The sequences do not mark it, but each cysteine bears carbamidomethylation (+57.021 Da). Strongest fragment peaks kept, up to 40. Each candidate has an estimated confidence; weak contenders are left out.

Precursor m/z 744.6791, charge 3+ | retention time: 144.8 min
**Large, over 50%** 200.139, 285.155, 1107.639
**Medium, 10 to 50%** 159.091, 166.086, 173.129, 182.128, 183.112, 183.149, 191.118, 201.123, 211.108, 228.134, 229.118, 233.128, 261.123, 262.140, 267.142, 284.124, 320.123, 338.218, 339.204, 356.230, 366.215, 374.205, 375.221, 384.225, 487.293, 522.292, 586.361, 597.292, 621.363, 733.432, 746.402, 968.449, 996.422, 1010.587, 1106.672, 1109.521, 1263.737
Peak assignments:
y2-H2O+: 200.139
y2-NH3+: 201.123
b3+: 320.123
y5+: 597.292
y8+: 968.449
Putative IDs:
  DGFVLGEGAGVMMLEEYESAK, low

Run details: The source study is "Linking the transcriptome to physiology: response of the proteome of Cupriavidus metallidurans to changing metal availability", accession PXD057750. Origin (species): Cupriavidus metallidurans CH34. Experimental condition: medium: Tris-buffered mineral salt medium with sodium gluconate. Digestion: trypsin. How were the spectra acquired? On Orbitrap Exploris 480, using HCD.